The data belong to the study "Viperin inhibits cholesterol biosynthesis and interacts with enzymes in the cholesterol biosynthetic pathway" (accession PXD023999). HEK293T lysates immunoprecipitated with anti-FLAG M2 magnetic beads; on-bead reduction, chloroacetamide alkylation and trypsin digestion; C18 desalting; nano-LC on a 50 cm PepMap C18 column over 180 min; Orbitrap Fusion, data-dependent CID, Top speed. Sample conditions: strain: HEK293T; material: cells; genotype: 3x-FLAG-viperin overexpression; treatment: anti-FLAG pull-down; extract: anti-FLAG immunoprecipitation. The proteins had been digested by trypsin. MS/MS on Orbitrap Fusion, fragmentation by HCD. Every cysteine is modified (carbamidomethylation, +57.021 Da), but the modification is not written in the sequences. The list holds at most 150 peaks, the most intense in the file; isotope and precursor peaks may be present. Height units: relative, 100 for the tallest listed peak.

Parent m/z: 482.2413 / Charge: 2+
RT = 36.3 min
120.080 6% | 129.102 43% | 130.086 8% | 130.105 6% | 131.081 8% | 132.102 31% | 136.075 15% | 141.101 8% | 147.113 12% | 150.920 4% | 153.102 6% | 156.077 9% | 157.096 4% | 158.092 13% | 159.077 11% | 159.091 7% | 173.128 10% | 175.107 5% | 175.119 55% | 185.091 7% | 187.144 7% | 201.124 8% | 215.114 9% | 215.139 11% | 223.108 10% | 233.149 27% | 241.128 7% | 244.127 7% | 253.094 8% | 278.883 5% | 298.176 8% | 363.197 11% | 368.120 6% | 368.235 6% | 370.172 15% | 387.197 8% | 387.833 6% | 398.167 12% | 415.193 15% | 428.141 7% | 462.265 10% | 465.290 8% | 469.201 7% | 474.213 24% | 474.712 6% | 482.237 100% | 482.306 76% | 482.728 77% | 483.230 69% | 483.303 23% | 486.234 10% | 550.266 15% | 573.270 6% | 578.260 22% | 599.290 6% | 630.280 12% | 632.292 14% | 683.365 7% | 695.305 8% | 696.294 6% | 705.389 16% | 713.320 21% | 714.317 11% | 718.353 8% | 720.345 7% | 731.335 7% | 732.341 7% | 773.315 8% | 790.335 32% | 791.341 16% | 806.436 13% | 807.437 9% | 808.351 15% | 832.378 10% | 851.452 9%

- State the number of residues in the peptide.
  10 residues in total.

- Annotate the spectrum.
  132.102 y1 +L | 233.149 y2 +T | 720.345 y8 | 244.127 b2 +KD | 415.193 b4 +GN | 486.234 b5 +A | 573.270 b6 +S | 630.280 b7 +G | 731.335 b8 +T | 832.378 b9 +T | 215.139 y2-H2O | 398.167 b4-NH3 | 469.201 b5-NH3 | 713.320 b8-H2O | 387.197 a4 | 482.237 precursor++

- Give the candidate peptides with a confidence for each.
  KDGNASGTTL
Estimated probability: 99%
Not ruled out: none